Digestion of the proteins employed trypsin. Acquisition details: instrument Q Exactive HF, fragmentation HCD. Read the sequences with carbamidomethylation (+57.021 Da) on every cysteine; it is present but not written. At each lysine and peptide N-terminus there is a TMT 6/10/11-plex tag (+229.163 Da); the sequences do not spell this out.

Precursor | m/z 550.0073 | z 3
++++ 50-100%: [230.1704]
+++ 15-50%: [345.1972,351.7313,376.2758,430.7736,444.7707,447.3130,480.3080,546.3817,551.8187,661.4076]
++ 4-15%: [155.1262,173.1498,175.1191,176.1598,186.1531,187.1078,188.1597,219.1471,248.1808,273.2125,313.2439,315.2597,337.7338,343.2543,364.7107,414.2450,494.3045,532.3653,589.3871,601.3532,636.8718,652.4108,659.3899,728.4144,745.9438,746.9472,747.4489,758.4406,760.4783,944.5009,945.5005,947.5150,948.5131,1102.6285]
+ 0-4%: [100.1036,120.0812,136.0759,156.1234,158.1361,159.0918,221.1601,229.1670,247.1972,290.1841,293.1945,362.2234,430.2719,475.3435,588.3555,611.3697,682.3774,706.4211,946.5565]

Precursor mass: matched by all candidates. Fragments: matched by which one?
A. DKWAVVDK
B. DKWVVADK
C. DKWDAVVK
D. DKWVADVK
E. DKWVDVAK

The answer is E.

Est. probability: 99%
Fragment annotation:
y1 +K	376.2758
y2 +A	447.3130
y3 +V	546.3817
y4 +D	661.4076
y5 +V	760.4783
y6 +W	946.5565
y7^2+ +K	652.4108
b1 +D	345.1972
b2^2+ +K	351.7313
b3^2+ +W	444.7707
b4^2+ +V	494.3045
b5 +D	1102.6285
b5^2+	551.8187
b6^2+ +V	601.3532
b7^2+ +A	636.8718
internal KWVD	758.4406
imm. W	159.0918
intact tag	230.1704
Looks chimeric with: ISASASVAAAGGVK/3 at m/z 549.67, with y2 475.3435, y3 532.3653, b4 588.3555, y4 589.3871, b5 659.3899